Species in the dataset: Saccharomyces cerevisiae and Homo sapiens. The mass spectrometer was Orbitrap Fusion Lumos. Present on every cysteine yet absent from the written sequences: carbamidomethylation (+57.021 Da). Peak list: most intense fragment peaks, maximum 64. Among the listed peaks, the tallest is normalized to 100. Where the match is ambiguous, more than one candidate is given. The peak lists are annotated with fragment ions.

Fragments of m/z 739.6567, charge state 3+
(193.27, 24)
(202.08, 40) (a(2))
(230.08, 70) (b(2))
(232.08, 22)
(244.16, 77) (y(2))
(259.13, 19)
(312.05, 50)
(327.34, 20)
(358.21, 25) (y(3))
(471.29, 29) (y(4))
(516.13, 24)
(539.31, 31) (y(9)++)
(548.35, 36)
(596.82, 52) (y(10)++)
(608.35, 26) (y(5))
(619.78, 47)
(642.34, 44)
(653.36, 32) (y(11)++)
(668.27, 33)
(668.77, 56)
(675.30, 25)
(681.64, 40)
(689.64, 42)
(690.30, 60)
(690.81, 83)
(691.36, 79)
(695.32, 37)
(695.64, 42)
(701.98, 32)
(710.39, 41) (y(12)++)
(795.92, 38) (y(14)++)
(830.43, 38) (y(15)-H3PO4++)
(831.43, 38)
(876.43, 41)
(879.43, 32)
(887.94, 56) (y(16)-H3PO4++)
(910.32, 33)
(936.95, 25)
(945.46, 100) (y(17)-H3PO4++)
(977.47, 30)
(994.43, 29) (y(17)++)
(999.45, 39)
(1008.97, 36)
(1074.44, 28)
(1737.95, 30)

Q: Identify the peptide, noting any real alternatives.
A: NDDDS(ph)GNNLDNNKLHLNPK
Match confidence: 0.99

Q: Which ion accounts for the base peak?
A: The annotation at m/z 945.46 is y(17)-H3PO4++, which stands for the last 17 residues (DDSGNNLDNNKLHLNPK), charge 2+ after loss of phosphoric acid.

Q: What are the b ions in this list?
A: b2.

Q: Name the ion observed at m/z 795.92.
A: The identity of the m/z 795.92 peak is y(14)++: the last 14 residues (GNNLDNNKLHLNPK), charge 2+.

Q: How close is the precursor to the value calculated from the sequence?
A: Using the theoretical m/z of 739.6571, one obtains an error of -0.6 ppm.